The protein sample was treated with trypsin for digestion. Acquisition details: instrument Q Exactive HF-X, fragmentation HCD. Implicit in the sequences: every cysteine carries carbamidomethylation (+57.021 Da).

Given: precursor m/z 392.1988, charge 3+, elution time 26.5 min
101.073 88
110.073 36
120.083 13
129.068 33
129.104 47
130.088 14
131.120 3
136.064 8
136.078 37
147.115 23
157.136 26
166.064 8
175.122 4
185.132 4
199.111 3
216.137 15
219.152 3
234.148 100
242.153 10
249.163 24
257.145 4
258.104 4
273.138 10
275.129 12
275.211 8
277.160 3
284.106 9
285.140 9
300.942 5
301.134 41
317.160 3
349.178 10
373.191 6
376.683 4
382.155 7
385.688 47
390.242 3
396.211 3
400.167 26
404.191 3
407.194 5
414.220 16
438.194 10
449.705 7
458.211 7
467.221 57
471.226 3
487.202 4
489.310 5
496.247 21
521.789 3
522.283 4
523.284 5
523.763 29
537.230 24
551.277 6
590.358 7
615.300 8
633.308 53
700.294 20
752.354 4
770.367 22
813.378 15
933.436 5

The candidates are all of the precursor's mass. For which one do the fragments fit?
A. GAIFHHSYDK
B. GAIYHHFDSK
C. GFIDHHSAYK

Which one? B, GAIYHHFDSK. Matched b and y fragment ions: 6 for A, 13 for B and 1 for C.

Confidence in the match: very strong
Peak identities:
101.073 → a2
110.073 → imm H
120.083 → imm F
129.068 → b2
129.104 → y1-H2O
130.088 → y1-NH3
136.078 → imm Y
147.115 → y1
157.136 → int(AI-CO)
185.132 → int(AI)
216.137 → y2-H2O
234.148 → y2
242.153 → b3
249.163 → int(IY-CO)
257.145 → int(HF-CO)
273.138 → int(YH-CO)
275.129 → int(HH)
277.160 → int(IY)
285.140 → int(HF)
301.134 → int(YH)
317.160 → y5²⁺
349.178 → y3
373.191 → y9³⁺
376.683 → y6-H2O²⁺
385.688 → y6²⁺
400.167 → int(HFD)
414.220 → int(IYH)
438.194 → int(YHH)
458.211 → y7-H2O²⁺
467.221 → y7²⁺
471.226 → b8²⁺
487.202 → int(HFDS)
496.247 → y4
523.763 → y8²⁺
537.230 → int(HHFD)
551.277 → int(IYHH)
615.300 → y5-H2O
633.308 → y5
752.354 → y6-H2O
770.367 → y6
933.436 → y7